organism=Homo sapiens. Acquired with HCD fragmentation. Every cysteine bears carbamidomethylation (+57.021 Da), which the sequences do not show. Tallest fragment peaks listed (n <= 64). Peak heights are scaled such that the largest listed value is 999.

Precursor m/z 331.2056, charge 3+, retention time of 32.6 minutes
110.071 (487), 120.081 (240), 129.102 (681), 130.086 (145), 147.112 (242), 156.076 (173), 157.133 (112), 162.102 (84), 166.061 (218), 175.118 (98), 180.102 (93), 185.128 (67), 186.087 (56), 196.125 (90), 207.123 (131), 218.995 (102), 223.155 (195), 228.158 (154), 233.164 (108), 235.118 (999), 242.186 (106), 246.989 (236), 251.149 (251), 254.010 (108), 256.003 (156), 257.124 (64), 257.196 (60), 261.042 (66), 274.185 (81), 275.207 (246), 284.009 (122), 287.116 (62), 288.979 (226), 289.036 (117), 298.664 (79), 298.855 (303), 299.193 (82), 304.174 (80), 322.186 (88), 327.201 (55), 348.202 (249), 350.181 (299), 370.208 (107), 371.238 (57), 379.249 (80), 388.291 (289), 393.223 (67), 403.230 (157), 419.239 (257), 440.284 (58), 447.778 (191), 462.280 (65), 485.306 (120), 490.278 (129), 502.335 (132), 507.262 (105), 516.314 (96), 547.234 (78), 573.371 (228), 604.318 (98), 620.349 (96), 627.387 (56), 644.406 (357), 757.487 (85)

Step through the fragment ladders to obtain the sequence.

A precursor at m/z 331.2056 with charge 3+ means a neutral mass of 990.595 Da.

Starting from water plus a proton (19.018), the y series reads from the C-terminus:
y1 147.112: +128.094 = K
y2 275.207: +128.095 = K
y3 388.291: +113.084 = L/I
y4 502.335: +114.044 = N
y5 573.371: +71.036 = A
y6 644.406: +71.035 = A
y7 757.487: +113.081 = L/I
From the last y ion to the whole peptide (MH+): 234.12 = possibly A + Y, or F + S, or H + P

b ions in order from the N-terminus, measured from a proton (1.007):
b2 235.118: +234.111 = possibly A + Y, or F + S, or H + P
b3 348.202: +113.084 = L/I
b4 419.239: +71.037 = A
b5 490.278: +71.039 = A
b6 604.318: +114.040 = N
The whole peptide (MH+ - H2O) lies 369.27 above the last b ion, matching an unread stretch

Sequence with mass gaps: <gap 234.111>LAANLKK. Mass does not tell L from I, so L stands for either.

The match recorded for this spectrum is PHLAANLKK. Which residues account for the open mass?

The gap of 234.111 is PH, calculated 234.112.
The whole peptide comes to 990.597 Da, against 990.595 measured.

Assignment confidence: 99%
Fragment annotation: y1 at 147.112; y2 at 275.207; y3 at 388.291; y4 at 502.335; y5 at 573.371; y6 at 644.406; y7 at 757.487; y7++ at 379.249; y8++ at 447.778; y8+++ at 298.855; b2 at 235.118; b3 at 348.202; b4 at 419.239; b5 at 490.278; b6 at 604.318; y1-H2O at 129.102; y1-NH3 at 130.086; y2-H2O at 257.196; y4-NH3 at 485.306; y6-NH3 at 627.387; a2 at 207.123; a5 at 462.280; internal-LA-CO at 157.133; internal-LA at 185.128; internal-AN at 186.087; internal-HL-CO at 223.155; internal-LK at 242.186; internal-HL at 251.149; internal-AAN at 257.124; internal-HLA at 322.186; internal-LAAN at 370.208; internal-HLAA at 393.223; Imm-H at 110.071